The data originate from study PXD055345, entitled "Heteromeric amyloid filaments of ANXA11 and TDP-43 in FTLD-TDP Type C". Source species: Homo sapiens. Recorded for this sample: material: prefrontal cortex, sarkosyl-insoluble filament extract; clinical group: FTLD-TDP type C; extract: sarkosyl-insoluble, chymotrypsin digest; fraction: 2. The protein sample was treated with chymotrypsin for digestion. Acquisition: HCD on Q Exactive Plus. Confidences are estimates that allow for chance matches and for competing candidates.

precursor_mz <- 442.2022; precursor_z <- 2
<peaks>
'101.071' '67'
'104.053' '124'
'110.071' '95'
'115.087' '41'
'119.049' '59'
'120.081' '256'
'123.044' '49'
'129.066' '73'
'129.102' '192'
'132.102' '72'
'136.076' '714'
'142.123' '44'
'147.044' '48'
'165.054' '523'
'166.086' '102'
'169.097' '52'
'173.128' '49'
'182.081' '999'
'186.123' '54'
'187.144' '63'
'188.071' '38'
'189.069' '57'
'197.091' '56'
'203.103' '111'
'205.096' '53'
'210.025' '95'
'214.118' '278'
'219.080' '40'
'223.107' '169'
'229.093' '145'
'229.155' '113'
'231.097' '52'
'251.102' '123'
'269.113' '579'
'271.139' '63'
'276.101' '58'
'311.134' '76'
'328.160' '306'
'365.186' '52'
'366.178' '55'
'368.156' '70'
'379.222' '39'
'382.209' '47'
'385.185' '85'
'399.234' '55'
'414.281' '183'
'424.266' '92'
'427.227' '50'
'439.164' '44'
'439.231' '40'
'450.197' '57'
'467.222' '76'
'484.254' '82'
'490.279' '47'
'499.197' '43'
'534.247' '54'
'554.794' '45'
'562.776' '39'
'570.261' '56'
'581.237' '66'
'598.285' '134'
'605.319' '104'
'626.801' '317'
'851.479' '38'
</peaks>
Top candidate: VNNVGMSY
Match confidence: firm
PTMs: none | Molecular formula: C37H58N10O13S | Calculated monoisotopic mass: 882.3906 Da | Mass error: -0.8 ppm | Intensity explained: 50% | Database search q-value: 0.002
Ions assigned: y(1) at 182.081, y(2) at 269.113, b(2) at 214.118, b(3) at 328.160, b(4) at 427.227, b(5) at 484.254, y(2)-H2O at 251.102, y(4)-H2O at 439.164, b(2)-NH3 at 197.091, b(3)-NH3 at 311.134, b(5)-NH3 at 467.222, a(2) at 186.123, a(4) at 399.234, int(GM) at 189.069, int(MS) at 219.080, int(NN) at 229.093, int(NVG) at 271.139, int(GMS) at 276.101, int(NNVG) at 385.185, M immonium at 104.053, Y immonium at 136.076